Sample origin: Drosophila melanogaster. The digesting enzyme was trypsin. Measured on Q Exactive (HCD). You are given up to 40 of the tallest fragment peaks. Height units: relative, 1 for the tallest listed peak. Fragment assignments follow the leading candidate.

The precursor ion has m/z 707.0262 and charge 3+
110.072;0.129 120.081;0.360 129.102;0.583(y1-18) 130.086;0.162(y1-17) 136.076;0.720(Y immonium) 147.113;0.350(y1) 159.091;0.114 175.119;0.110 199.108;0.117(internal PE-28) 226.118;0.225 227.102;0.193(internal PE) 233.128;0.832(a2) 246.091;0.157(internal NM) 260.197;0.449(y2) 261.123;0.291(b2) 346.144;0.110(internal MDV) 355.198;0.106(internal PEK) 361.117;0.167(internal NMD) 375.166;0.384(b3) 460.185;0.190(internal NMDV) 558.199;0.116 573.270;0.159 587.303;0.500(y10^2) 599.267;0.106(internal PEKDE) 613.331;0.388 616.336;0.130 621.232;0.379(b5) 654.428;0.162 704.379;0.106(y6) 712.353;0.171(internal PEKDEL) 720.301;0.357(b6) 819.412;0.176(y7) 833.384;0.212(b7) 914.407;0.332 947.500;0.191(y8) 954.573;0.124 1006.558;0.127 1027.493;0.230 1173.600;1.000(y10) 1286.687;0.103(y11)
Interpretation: PYNMDVLIPEKDELSDLK
Probability correct: 99%
PTMs: none
Molecular formula: C94H151N21O32S
Error: +0.6 ppm
Matched intensity: 75%
Precursor neutral mass: 2118.057 Da